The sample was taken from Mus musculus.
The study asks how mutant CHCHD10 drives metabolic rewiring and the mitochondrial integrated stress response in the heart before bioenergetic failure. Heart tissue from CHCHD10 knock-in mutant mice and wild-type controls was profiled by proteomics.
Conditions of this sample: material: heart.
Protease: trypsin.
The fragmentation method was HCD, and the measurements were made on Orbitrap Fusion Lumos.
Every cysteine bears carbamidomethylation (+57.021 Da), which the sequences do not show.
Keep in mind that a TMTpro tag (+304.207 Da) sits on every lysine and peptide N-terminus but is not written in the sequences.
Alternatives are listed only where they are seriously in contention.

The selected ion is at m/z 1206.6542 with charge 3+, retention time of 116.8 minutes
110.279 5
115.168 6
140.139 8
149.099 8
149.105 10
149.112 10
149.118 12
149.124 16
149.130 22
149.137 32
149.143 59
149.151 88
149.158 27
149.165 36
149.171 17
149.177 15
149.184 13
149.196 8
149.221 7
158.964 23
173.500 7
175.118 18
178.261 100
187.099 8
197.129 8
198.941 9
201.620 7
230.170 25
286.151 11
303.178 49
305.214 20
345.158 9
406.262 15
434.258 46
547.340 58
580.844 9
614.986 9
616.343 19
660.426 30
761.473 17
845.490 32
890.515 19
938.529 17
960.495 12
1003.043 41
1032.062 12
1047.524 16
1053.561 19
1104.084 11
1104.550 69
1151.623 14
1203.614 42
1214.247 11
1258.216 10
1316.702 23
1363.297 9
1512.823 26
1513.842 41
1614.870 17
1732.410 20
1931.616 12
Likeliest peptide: ELLTEFGYKGEETPVIVGSALCALEQR [confident]
PTMs: only the fixed ones
Elemental formula: C149[13C]14H263N35[15N]4O50S
Calculated monoisotopic mass: 3616.9308 Da
Precursor error: +2.8 ppm
Cleavages seen: 17 of 26
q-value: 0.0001
Taxon: Mus musculus
Assigned peaks: 175.118 = y1, 303.178 = y2, 616.343 = y5, 960.495 = y8, 1047.524 = y9, 1104.550 = y10, 1203.614 = y11, 1316.702 = y12, 1512.823 = y14, 434.258 = b1, 547.340 = b2, 660.426 = b3, 761.473 = b4, 890.515 = b5, 845.490 = b9(2+), 938.529 = b11(2+), 1003.043 = b12(2+), 1053.561 = b13(2+), 1151.623 = b15(2+), 286.151 = y2-NH3, 406.262 = a1, 197.129 = internal-PV, 345.158 = internal-ALC, 305.214 = tag ion